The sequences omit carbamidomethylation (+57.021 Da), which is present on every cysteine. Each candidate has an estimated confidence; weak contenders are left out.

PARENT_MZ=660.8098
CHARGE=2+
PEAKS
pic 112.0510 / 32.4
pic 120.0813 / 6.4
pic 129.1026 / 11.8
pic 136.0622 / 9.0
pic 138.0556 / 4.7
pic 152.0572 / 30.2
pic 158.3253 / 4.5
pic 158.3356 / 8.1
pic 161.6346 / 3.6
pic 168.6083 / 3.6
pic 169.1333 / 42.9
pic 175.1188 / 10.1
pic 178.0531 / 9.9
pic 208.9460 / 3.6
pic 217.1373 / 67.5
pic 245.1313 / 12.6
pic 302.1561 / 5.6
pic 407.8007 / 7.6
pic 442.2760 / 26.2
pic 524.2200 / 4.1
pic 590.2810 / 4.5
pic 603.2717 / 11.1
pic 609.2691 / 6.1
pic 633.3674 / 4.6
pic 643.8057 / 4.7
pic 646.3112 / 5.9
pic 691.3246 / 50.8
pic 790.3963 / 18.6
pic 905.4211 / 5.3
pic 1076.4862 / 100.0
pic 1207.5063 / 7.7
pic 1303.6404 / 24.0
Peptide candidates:
* LMGNDVTDEQAK: 0.99
Chemical formula: C53H89N15O22S
Error: +1.8 ppm
Backbone bonds with an ion: 6 of 11
Species: Escherichia coli
Ions assigned: 1076.4862 -> y10; 217.1373 -> a2; 691.3246 -> y6; 790.3963 -> y7; 245.1313 -> b2; 129.1026 -> y1-H2O; 302.1561 -> b3; 905.4211 -> y8; 590.2810 -> y5

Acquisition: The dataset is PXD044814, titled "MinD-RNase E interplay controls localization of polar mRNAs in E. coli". The sample is from Escherichia coli. Recorded for this sample: strain: chi1488 (minicell-producing); material: minicells (cell poles); extract: anti-GFP pull-down of MS2-GFP-bound RNA, on-bead tryptic digest. enzyme=trypsin. What were the spectra measured on? Q Exactive Plus. Fragment m/z values are singly charged equivalents where a charge could be assigned, and as recorded otherwise.